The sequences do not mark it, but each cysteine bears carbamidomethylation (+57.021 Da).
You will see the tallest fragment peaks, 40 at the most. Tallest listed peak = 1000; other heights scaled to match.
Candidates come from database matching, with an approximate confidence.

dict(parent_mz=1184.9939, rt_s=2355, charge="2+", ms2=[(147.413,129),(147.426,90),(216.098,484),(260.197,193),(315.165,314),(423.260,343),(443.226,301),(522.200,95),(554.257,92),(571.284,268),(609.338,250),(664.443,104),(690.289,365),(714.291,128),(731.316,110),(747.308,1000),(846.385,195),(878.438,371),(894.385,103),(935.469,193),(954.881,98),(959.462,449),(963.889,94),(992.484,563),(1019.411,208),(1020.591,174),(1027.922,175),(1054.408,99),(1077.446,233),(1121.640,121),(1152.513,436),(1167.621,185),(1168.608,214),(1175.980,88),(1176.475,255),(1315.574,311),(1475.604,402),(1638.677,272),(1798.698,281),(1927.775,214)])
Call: TNVQQCYCYCGGPGDWYLK (confidence 0.99)
Mods: only the fixed ones
Mass error: +0.9 ppm
Share of listed intensity explained: 68%
Backbone bonds with an ion: 14 of 18
Observed mass: 2367.973 Da
Annotated peaks:
* 216.098 = b2
* 260.197 = y2
* 315.165 = b3
* 423.260 = y3
* 443.226 = b4
* 522.200 = GDWY internal
* 554.257 = b5-NH3
* 571.284 = b5
* 609.338 = y4
* 714.291 = b6-NH3
* 731.316 = b6
* 878.438 = y7
* 894.385 = b7
* 935.469 = y8
* 954.881 = y15-H2O^2
* 963.889 = y15^2
* 992.484 = y9
* 1019.411 = y16-NH3^2
* 1027.922 = y16^2
* 1054.408 = b8
* 1077.446 = y17^2
* 1152.513 = y10
* 1175.980 = prec-H2O^2
* 1176.475 = prec-NH3^2
* 1315.574 = y11
* 1475.604 = y12
* 1638.677 = y13
* 1798.698 = y14

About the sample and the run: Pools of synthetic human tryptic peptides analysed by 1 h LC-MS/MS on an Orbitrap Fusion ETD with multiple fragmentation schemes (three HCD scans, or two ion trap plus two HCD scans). Acquired with HCD fragmentation. No biological sample was used; the peptides were synthesised.